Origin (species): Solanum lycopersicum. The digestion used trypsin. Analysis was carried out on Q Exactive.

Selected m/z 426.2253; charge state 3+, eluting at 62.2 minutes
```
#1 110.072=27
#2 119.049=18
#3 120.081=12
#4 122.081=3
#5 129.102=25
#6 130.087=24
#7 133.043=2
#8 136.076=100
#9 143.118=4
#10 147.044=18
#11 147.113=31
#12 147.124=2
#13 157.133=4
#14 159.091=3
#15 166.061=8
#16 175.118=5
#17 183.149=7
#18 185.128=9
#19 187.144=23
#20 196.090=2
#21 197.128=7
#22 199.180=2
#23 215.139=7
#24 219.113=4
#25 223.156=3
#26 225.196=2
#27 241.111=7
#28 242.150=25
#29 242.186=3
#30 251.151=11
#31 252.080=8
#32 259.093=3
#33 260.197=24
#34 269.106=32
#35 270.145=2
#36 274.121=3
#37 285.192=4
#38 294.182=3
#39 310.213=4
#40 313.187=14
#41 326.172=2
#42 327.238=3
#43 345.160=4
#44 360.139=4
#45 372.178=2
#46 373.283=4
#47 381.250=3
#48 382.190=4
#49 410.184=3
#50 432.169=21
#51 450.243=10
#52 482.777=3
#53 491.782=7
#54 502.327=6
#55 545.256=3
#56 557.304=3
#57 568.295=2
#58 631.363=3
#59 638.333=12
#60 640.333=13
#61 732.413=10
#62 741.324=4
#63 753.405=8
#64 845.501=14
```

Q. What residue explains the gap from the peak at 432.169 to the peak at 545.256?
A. The spacing of 113.087 matches leucine or isoleucine (L/I), whose residue mass is 113.084.

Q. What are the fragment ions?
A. {"y1+ +K": 147.11, "y2+ +L": 260.20, "y3+ +I": 373.28, "y3++": 187.14, "y4+ +E": 502.33, "y5+ +E": 631.36, "y6+ +T": 732.41, "y7+ +L": 845.50, "y8++ +H": 491.78, "y9++ +M": 557.30, "b3+ +YMH": 432.17, "b4+ +L": 545.26, "y1-H2O+": 129.10, "y1-NH3+": 130.09, "y2-H2O+": 242.19, "y8-H2O++": 482.78, "int(LT-H2O)": 197.13, "int(LT)": 215.14, "int(HL-CO)": 223.16, "int(MH-CO)": 241.11, "int(HL)": 251.15, "int(EE)": 259.09, "int(MH)": 269.11, "int(TEE)": 360.14, "int(EEI)": 372.18, "int(MHL)": 382.19, "Imm-H": 110.07, "Imm-Y": 136.08}

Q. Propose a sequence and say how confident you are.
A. YMHLTEEILK (99%)